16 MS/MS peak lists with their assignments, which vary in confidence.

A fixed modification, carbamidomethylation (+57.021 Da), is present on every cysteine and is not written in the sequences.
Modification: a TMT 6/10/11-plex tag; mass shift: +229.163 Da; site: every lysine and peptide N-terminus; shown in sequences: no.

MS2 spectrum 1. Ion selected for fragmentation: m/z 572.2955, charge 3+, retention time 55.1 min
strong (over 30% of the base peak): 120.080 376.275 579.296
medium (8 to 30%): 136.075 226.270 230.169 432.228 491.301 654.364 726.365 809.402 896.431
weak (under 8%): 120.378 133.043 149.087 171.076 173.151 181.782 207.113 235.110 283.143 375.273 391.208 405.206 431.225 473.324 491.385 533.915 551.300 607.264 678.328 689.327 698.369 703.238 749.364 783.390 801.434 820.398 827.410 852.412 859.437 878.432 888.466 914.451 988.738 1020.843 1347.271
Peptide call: SDFFTSFYDK (0.99)
Elemental formula: C76[13C]8H117N13[15N]2O23
Precursor mass error: -0.5 ppm
Taxon: Homo sapiens
Order not fixed by the main ion series: S1-D2
Annotation: y1 = 376.275, y2 = 491.301, y3 = 654.364, y4 = 801.434, y5 = 888.466, b2 = 432.228, b3 = 579.296, b4 = 726.365, b5 = 827.410, b6 = 914.451, b5-H2O = 809.402, b6-H2O = 896.431, a3 = 551.300, a4 = 698.369, Imm-F = 120.080, Imm-Y = 136.075, tag ion = 230.169

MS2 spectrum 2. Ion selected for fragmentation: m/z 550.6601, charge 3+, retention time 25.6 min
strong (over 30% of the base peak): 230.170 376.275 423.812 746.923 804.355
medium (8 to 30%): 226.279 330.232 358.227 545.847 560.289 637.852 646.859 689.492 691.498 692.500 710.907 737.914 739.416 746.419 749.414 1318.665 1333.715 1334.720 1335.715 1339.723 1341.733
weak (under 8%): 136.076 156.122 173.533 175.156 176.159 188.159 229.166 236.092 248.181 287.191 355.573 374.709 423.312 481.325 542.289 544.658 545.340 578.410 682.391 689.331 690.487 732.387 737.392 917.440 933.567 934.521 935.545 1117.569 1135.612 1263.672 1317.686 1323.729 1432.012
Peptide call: GASDEDLKK (0.50); GASDEDIKK (0.50)
Annotation (best match): y1 = 376.275, y3++ = 423.812, y4++ = 481.325, y5++ = 545.847, y8++ = 682.391, b1 = 287.191, b2 = 358.227, b4 = 560.289, b5 = 689.331, b6 = 804.355, b7 = 917.440, b8++ = 637.852, a2 = 330.232, precursor-H2O+++ = 544.658, tag ion = 230.170

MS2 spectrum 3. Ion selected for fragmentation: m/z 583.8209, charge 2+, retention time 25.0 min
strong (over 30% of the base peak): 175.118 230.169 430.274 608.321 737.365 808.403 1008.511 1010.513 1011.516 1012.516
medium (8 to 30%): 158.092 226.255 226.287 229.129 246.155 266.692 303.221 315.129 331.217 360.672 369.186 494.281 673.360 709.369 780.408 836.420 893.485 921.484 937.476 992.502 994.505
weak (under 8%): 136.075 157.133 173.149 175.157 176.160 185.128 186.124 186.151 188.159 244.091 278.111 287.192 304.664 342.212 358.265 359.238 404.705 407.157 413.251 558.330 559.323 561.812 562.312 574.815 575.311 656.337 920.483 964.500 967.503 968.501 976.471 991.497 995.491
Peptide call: TYNEALAR (0.99)
Elemental formula: C48[13C]4H84N13[15N]O16
Precursor mass error: -1.9 ppm
Taxon: Homo sapiens
Order not fixed by the main ion series: none
Annotation: y1 = 175.118, y2 = 246.155, y3 = 359.238, y4 = 430.274, y5 = 559.323, y6 = 673.360, y7 = 836.420, b1 = 331.217, b2 = 494.281, b3 = 608.321, b4 = 737.365, b5 = 808.403, b6 = 921.484, y1-NH3 = 158.092, y2-NH3 = 229.129, y3-NH3 = 342.212, y4-NH3 = 413.251, y6-NH3 = 656.337, a1 = 303.221, a4 = 709.369, a5 = 780.408, a6 = 893.485, precursor-H2O++ = 574.815, precursor-NH3++ = 575.311, int(AL-CO) = 157.133, int(AL) = 185.128, int(NE) = 244.091, int(YN) = 278.111, int(NEA) = 315.129, int(YNE) = 407.157, Imm-Y = 136.075, tag ion = 230.169

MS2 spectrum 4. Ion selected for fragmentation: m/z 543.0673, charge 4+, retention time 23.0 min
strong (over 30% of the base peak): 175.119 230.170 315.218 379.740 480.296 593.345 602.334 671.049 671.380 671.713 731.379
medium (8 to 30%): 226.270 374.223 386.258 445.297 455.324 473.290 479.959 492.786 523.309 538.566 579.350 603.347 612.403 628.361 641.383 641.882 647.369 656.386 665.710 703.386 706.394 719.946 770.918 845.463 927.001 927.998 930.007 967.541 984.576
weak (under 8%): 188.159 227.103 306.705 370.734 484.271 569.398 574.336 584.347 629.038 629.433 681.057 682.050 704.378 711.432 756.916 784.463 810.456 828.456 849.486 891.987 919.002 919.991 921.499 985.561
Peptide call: GSVEEPKPEEPKR (0.99)
Elemental formula: C87[13C]12H164N21[15N]3O29
Precursor mass error: -0.4 ppm
Taxon: Homo sapiens
Order not fixed by the main ion series: P6-K7, P11-K12
Annotation: y1 = 175.119, y3 = 629.433, y3++ = 315.218, y4++ = 379.740, y6 = 984.576, y6++ = 492.786, y8++ = 719.946, y8+++ = 480.296, y9++ = 784.463, y9+++ = 523.309, y12+++ = 628.361, b2 = 374.223, b3 = 473.290, b4 = 602.334, b5 = 731.379, b7++ = 593.345, b8++ = 641.882, b9++ = 706.394, b10++ = 770.918, b12+++ = 665.710, y3-NH3 = 612.403, y3-NH3++ = 306.705, y4-H2O++ = 370.734, y6-NH3 = 967.541, y6-NH3++ = 484.271, y8-NH3++ = 711.432, b7-H2O++ = 584.347, a3 = 445.297, a4 = 574.336, a5 = 703.386, precursor-H2O++++ = 538.566, int(EP) = 227.103, int(PKPEE) = 810.456, tag ion = 230.170

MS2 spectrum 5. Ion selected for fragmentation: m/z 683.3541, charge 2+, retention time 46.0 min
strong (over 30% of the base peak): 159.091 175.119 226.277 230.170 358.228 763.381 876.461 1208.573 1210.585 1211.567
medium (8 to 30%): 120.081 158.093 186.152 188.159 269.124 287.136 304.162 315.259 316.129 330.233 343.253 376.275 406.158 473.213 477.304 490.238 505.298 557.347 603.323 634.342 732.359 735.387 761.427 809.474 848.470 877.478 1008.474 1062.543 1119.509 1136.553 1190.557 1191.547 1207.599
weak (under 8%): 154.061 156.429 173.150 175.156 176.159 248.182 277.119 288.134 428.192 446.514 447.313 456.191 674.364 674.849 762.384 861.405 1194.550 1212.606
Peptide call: QFEEIWER (0.99)
Elemental formula: C60[13C]4H93N14[15N]O18
Precursor mass error: +0.7 ppm
Taxon: Homo sapiens
Order not fixed by the main ion series: none
Annotation: y1 = 175.119, y2 = 304.162, y3 = 490.238, y4 = 603.323, y5 = 732.359, y6 = 861.405, y7 = 1008.474, b1 = 358.228, b2 = 505.298, b3 = 634.342, b4 = 763.381, b5 = 876.461, b6 = 1062.543, y1-NH3 = 158.093, y2-NH3 = 287.136, y3-NH3 = 473.213, a1 = 330.233, a2 = 477.304, a4 = 735.387, a5 = 848.470, int(FE) = 277.119, int(WE-CO) = 288.134, int(WE) = 316.129, int(FEE) = 406.158, Imm-F = 120.081, Imm-W = 159.091, tag ion = 230.170

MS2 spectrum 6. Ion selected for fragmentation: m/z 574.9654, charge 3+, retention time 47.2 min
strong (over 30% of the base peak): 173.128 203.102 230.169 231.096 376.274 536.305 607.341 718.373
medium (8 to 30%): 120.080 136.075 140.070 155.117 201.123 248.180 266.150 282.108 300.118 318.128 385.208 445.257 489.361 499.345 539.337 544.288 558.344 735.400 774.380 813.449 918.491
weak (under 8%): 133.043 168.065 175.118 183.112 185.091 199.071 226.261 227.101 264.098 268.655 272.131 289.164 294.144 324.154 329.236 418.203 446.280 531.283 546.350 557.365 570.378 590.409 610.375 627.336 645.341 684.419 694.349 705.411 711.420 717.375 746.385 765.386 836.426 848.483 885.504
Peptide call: AQDTELAAYLENR (0.90)
Elemental formula: C71[13C]4H120N19[15N]O26
Precursor mass error: -2.5 ppm
Taxon: Homo sapiens
Order not fixed by the main ion series: A1-D3
Annotation: y1 = 175.118, y2 = 289.164, y3 = 418.203, y4 = 531.283, y4++ = 266.150, y5 = 694.349, y6 = 765.386, y7 = 836.426, b3 = 544.288, b4 = 645.341, b5 = 774.380, y2-NH3 = 272.131, b4-H2O = 627.336, a5 = 746.385, Imm-Y = 136.075, tag ion = 230.169

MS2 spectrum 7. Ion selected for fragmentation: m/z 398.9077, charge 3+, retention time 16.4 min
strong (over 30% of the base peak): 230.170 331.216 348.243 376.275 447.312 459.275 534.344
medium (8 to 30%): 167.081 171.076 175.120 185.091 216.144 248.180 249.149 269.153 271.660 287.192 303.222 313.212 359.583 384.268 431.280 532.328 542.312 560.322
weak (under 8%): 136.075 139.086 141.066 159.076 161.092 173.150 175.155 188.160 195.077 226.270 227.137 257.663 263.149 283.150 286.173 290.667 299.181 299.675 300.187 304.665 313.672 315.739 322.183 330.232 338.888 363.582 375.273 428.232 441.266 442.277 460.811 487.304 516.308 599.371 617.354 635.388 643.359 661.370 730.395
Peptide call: TQTTSAK (0.99)
Elemental formula: C45[13C]8H93N11[15N]2O17
Precursor mass error: -0.7 ppm
Taxon: Homo sapiens
Order not fixed by the main ion series: none
Annotation: y1 = 376.275, y2 = 447.312, y3 = 534.344, y4 = 635.388, b1 = 331.216, b2 = 459.275, b3 = 560.322, b4 = 661.370, b2-H2O = 441.266, b3-H2O = 542.312, b4-H2O = 643.359, b5-H2O = 730.395, a1 = 303.222, a2 = 431.280, a3 = 532.328, int(SA-H2O) = 141.066, int(SA) = 159.076, tag ion = 230.170

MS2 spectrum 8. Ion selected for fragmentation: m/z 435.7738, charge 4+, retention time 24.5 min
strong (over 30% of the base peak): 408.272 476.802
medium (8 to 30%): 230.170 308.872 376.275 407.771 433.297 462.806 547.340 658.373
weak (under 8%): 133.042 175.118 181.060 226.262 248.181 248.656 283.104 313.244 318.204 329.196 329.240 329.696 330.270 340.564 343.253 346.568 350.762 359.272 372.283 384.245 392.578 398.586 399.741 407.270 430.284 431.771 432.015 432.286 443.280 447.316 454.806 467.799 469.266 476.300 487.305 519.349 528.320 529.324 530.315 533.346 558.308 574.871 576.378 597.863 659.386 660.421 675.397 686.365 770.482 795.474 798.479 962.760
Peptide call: IKDHIQNGK (0.99)
Elemental formula: C69[13C]12H137N18[15N]3O20
Precursor mass error: -0.1 ppm
Taxon: Homo sapiens
Order not fixed by the main ion series: none
Annotation: y1 = 376.275, y2 = 433.297, y3 = 547.340, y4 = 675.397, b1 = 343.253, b2++ = 350.762, b3++ = 408.272, b4++ = 476.802, b4+++ = 318.204, b5++ = 533.346, b6+++ = 398.586, y3-NH3 = 530.315, y4-NH3 = 658.373, b4-H2O++ = 467.799, tag ion = 230.170

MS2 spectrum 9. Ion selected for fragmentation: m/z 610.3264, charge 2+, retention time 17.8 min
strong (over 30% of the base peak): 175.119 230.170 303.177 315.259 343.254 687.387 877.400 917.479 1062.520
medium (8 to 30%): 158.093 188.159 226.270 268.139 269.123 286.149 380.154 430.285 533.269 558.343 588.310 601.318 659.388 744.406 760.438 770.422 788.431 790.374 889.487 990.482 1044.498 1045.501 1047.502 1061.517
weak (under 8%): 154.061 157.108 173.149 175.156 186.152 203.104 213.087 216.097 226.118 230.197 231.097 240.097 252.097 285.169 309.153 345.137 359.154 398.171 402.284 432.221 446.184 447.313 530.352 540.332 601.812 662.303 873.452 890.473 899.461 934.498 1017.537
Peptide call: ISQETEQR (0.99)
Elemental formula: C47[13C]4H87N14[15N]O19
Precursor mass error: -2.0 ppm
Taxon: Homo sapiens
Order not fixed by the main ion series: none
Annotation: y1 = 175.119, y2 = 303.177, y3 = 432.221, y4 = 533.269, y5 = 662.303, y6 = 790.374, y7 = 877.400, b1 = 343.254, b2 = 430.285, b3 = 558.343, b4 = 687.387, b5 = 788.431, b6 = 917.479, y1-H2O = 157.108, y1-NH3 = 158.093, y2-NH3 = 286.149, b3-H2O = 540.332, b5-H2O = 770.422, b6-H2O = 899.461, a1 = 315.259, a3 = 530.352, a4 = 659.388, a5 = 760.438, a6 = 889.487, precursor-H2O++ = 601.318, precursor-NH3++ = 601.812, int(ET-CO) = 203.104, int(ET-H2O) = 213.087, int(SQ) = 216.097, int(ET) = 231.097, int(SQE) = 345.137, int(QET) = 359.154, int(SQET) = 446.184, tag ion = 230.170

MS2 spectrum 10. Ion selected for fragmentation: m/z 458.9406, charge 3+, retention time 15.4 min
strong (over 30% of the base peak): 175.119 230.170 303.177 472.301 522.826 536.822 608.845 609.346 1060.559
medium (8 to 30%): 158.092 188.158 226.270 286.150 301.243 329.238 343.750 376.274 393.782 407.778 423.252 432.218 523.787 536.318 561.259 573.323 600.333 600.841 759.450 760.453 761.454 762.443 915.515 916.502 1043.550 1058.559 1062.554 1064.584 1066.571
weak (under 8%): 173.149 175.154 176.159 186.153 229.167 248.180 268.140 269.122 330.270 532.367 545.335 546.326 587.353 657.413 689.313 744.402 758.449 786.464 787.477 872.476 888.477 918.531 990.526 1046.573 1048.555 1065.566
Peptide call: VKQEEQR (0.99)
Elemental formula: C53[13C]8H105N15[15N]2O18
Precursor mass error: -2.4 ppm
Taxon: Homo sapiens
Order not fixed by the main ion series: none
Annotation: y1 = 175.119, y2 = 303.177, y3 = 432.218, y4 = 561.259, y5 = 689.313, y6 = 1046.573, y6++ = 523.787, b1 = 329.238, b2++ = 343.750, b3++ = 407.778, b4++ = 472.301, b5++ = 536.822, y1-NH3 = 158.092, y2-NH3 = 286.150, a1 = 301.243, int(KQEE) = 744.402, tag ion = 230.170

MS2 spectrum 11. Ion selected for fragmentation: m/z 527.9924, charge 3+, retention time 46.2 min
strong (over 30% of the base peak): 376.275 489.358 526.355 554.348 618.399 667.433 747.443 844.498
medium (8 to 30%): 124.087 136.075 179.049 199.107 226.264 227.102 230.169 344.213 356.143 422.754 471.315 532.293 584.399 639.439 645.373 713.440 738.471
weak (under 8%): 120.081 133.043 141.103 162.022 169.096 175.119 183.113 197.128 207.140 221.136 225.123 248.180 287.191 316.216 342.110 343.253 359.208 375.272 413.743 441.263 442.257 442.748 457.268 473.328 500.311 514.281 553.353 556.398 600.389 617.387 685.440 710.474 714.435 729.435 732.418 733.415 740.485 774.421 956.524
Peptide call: GGPILAPEEIK (0.99)
Elemental formula: C67[13C]8H126N14[15N]2O20
Precursor mass error: +0.7 ppm
Taxon: Homo sapiens
Order not fixed by the main ion series: none
Annotation: y1 = 376.275, y2 = 489.358, y3 = 618.399, y4 = 747.443, y5 = 844.498, y5++ = 422.754, b1 = 287.191, b2 = 344.213, b3 = 441.263, b4 = 554.348, b5 = 667.433, b6 = 738.471, y3-H2O = 600.389, y4-H2O = 729.435, y5-H2O++ = 413.743, a2 = 316.216, a4 = 526.355, a5 = 639.439, a6 = 710.474, int(AP-CO) = 141.103, int(AP) = 169.096, int(PE-CO) = 199.107, int(PE) = 227.102, int(PEE) = 356.143, tag ion = 230.169

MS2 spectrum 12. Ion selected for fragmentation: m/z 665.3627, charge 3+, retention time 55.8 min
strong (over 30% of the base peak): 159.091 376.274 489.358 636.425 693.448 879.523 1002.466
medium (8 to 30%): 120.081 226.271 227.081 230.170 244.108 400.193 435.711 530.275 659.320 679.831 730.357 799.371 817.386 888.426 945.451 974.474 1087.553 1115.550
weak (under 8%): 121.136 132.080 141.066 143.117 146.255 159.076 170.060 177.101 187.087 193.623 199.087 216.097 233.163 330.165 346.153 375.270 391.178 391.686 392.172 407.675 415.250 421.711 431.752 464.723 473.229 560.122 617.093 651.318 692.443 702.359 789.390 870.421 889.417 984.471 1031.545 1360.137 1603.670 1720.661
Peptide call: GQDEASAGGIWGFIK (0.99)
Elemental formula: C85[13C]8H142N20[15N]2O26
Precursor mass error: -0.6 ppm
Taxon: Homo sapiens
Order not fixed by the main ion series: G1-Q2
Annotation: y1 = 376.274, y2 = 489.358, y3 = 636.425, y4 = 693.448, y5 = 879.523, b2 = 415.250, b3 = 530.275, b4 = 659.320, b5 = 730.357, b6 = 817.386, b7 = 888.426, b8 = 945.451, b9 = 1002.466, b10 = 1115.550, y5-NH3++ = 431.752, b6-H2O = 799.371, b7-H2O = 870.421, a5 = 702.359, a6 = 789.390, a9 = 974.474, a10 = 1087.553, int(AS-H2O) = 141.066, int(AS) = 159.076, int(SAG) = 216.097, int(WG) = 244.108, int(WGF) = 391.178, Imm-F = 120.081, Imm-W = 159.091, tag ion = 230.170

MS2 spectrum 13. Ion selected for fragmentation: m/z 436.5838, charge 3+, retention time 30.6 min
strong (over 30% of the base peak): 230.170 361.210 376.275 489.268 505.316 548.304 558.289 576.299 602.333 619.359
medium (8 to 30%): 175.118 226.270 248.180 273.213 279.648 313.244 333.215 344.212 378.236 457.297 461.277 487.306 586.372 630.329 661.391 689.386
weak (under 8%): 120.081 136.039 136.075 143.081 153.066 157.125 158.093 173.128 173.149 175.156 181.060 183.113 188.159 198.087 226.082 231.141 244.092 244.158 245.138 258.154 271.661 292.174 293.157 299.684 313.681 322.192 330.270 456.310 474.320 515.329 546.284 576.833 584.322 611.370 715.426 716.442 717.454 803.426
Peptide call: MQSLNEK (0.99)
Elemental formula: C50[13C]8H100N12[15N]2O17S
Precursor mass error: -1.9 ppm
Taxon: Homo sapiens
Order not fixed by the main ion series: none
Annotation: y1 = 376.275, y2 = 505.316, y3 = 619.359, b1 = 361.210, b2 = 489.268, b3 = 576.299, b4 = 689.386, b5 = 803.426, y2-H2O = 487.306, y2-H2O++ = 244.158, y3-NH3 = 602.333, b3-H2O = 558.289, a1 = 333.215, a2 = 461.277, a3 = 548.304, a4 = 661.391, int(NE-H2O) = 226.082, int(NE) = 244.092, tag ion = 230.170

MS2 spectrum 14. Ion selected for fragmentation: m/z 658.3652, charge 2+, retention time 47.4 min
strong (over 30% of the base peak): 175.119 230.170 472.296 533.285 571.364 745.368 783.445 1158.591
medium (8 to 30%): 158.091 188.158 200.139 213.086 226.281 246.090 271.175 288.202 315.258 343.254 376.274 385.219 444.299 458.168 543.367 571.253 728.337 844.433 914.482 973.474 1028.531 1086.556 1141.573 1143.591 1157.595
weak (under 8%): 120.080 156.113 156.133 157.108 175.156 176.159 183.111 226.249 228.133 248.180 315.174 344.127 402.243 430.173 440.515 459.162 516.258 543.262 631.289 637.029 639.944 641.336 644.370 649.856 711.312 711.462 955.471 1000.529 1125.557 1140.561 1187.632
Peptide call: LEVPDMNIR (0.99)
Elemental formula: C54[13C]4H99N14[15N]O17S
Precursor mass error: -0.8 ppm
Taxon: Homo sapiens
Order not fixed by the main ion series: P4-D5
Annotation: y1 = 175.119, y2 = 288.202, y3 = 402.243, y4 = 533.285, y6 = 745.368, y7 = 844.433, y8 = 973.474, b1 = 343.254, b2 = 472.296, b3 = 571.364, b5 = 783.445, b6 = 914.482, b7 = 1028.531, y1-H2O = 157.108, y1-NH3 = 158.091, y2-NH3 = 271.175, y3-NH3 = 385.219, y4-NH3 = 516.258, y5-NH3 = 631.289, y6-NH3 = 728.337, y8-H2O = 955.471, a1 = 315.258, a2 = 444.299, a3 = 543.367, a7 = 1000.529, precursor-NH3++ = 649.856, int(NI-CO) = 200.139, int(PD) = 213.086, int(NI) = 228.133, int(MN) = 246.090, int(PDM) = 344.127, int(PDMN) = 458.168, int(PDMNI) = 571.253, tag ion = 230.170

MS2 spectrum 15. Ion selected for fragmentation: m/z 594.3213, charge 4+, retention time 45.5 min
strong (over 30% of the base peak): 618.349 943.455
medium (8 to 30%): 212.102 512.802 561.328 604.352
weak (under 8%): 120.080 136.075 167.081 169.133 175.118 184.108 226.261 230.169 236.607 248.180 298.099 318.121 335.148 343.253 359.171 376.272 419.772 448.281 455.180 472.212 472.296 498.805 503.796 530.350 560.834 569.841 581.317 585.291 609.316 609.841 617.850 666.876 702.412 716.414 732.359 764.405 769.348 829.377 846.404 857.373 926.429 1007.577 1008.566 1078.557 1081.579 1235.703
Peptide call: LEPLRGEPNPVPNFIHCR (0.99)
Elemental formula: C103[13C]4H169N30[15N]O28S
Precursor mass error: -0.7 ppm
Taxon: Homo sapiens
Order not fixed by the main ion series: P3-R5
Annotation: y1 = 175.118, y2 = 335.148, y3 = 472.212, y3++ = 236.607, y4 = 585.291, y5 = 732.359, y6 = 846.404, y7 = 943.455, b1 = 343.253, b2 = 472.296, b5++ = 419.772, b6++ = 448.281, b7++ = 512.802, b8++ = 561.328, b9++ = 618.349, b10++ = 666.876, b11++ = 716.414, y2-NH3 = 318.121, y3-NH3 = 455.180, y6-NH3 = 829.377, y7-NH3 = 926.429, b7-NH3 = 1007.577, b7-H2O++ = 503.796, b9-NH3++ = 609.841, int(PN-CO) = 184.108, int(PN) = 212.102, int(HC) = 298.099, int(PNF) = 359.171, int(PNFIH) = 609.316, int(PNFIHC) = 769.348, Imm-F = 120.080, tag ion = 230.169

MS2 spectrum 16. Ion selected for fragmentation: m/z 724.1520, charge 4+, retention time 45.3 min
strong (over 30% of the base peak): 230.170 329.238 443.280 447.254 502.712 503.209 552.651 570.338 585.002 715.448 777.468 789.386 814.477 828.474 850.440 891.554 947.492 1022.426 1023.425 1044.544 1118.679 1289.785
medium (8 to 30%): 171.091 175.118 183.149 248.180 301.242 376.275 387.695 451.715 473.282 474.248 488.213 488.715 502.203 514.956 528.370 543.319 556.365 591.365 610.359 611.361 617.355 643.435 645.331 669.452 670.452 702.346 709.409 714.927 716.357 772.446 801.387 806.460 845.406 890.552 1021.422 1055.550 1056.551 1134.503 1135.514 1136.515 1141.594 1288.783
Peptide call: SRPPEERPPGLPLPPPPPSSSAVFR (0.90)
Elemental formula: C129[13C]4H210N35[15N]O36
Precursor mass error: -0.8 ppm
Taxon: Homo sapiens
Order not fixed by the main ion series: S1-P12, P18-F24
Annotation: y1 = 175.118, y8 = 850.440, y9 = 947.492, y9++ = 474.248, y10 = 1044.544, y11 = 1141.594, b12+++ = 514.956, b13++ = 828.474, b13+++ = 552.651, b14+++ = 585.002, b15+++ = 617.355, tag ion = 230.170

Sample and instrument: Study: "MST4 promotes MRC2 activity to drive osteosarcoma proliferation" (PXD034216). Organism of origin: Homo sapiens. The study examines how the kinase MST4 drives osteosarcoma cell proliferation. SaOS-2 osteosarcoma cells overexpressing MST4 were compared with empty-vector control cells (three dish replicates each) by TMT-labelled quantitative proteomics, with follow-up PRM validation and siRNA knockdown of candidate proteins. Experimental condition: strain: SaOS-2; material: osteosarcoma cells; tmt mix: MST4 overexpression and empty vector control, three replicates each. The digesting enzyme was trypsin. Mass spectrometer Orbitrap Fusion, fragmentation HCD.